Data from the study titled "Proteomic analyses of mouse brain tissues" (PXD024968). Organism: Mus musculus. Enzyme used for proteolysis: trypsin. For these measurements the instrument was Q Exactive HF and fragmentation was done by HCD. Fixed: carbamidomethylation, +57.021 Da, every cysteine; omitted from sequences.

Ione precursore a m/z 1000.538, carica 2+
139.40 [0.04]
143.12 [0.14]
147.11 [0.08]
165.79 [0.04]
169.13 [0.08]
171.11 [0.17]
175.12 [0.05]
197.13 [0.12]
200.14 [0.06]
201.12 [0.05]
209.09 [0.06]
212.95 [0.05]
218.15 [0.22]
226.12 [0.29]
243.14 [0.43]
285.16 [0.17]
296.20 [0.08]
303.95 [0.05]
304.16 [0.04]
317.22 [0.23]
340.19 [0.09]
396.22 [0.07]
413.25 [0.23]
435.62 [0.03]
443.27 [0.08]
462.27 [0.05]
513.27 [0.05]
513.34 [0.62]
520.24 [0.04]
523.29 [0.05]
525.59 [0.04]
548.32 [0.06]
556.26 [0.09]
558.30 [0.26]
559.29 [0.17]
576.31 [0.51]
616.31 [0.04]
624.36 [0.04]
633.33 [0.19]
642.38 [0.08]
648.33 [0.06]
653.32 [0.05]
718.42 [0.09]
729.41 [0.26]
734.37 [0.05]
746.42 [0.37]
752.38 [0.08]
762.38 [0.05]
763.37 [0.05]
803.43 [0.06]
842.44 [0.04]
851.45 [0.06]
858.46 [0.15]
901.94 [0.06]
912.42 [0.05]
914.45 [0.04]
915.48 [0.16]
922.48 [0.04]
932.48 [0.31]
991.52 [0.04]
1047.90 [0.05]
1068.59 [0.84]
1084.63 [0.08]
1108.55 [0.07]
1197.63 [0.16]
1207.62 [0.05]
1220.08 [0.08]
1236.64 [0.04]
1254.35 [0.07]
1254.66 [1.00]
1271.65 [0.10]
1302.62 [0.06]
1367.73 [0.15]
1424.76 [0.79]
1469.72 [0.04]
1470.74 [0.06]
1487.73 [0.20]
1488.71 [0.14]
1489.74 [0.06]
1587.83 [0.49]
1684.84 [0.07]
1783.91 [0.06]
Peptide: AVNKYGIGEPLESEPVVAK (99%)
Matched intensity: 80%
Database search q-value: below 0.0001
From protein: Titin (Ttn, A2ASS6)
Residues: 28831-28849
Order not fixed by the main ion series: A1-V2, P10-L11, P15-V16
Peak annotations: 1254.66 is y12 | 1068.59 is y10 | 1424.76 is y14 | 513.34 is y5 | 576.31 is b5 | 1587.83 is y15 | 243.14 is NK internal | 746.42 is b7 | 932.48 is b9 | 729.41 is y7 | 558.30 is b5-H2O | 413.25 is b4 | 317.22 is y3 | 218.15 is y2 | 1487.73 is b14 | 633.33 is b6 | 171.11 is b2 | 559.29 is b5-NH3 | 285.16 is b3 | 915.48 is y17(2+) | 1197.63 is y11 | 1367.73 is y13 | 858.46 is y8 | 143.12 is a2 | 197.13 is PV internal | 1271.65 is b12 | 718.42 is a7 | 340.19 is EPL internal | 556.26 is PLESE internal | 296.20 is PVV internal | 169.13 is PV-CO internal | 147.11 is y1 | 642.38 is y6 | 396.22 is b4-NH3 | 200.14 is y2-H2O | 548.32 is a5 | 803.43 is b8 | 201.12 is y2-NH3 | 842.44 is b16(2+) | 1469.72 is b14-H2O | 991.52 is parent-H2O(2+) | 616.31 is b6-NH3 | 1236.64 is y12-H2O